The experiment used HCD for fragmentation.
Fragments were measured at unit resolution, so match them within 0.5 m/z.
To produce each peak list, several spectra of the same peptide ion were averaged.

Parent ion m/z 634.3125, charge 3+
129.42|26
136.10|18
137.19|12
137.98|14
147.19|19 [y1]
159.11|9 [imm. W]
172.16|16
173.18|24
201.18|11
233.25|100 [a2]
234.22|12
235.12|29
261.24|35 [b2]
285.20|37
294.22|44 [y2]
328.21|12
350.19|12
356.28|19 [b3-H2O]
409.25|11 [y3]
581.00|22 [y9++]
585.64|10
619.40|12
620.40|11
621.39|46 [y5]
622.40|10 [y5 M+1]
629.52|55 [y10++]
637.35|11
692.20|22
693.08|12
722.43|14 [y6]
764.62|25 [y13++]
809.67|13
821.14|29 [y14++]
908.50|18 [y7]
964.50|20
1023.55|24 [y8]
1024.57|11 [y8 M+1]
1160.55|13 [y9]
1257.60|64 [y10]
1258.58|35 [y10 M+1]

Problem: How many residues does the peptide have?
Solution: It contains 16 residues.

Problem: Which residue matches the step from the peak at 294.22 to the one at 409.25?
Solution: The two peaks differ by 115.03; this matches aspartate (D), residue mass 115.03.

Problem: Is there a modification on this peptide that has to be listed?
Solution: The answer is no.

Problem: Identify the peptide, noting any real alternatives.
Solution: LFIGNVPHDWTPDDFK (prob. 0.99)

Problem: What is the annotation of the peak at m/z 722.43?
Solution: Ion: y6. m/z: 722.43. Corresponds to the last 6 residues (TPDDFK), charge 1+.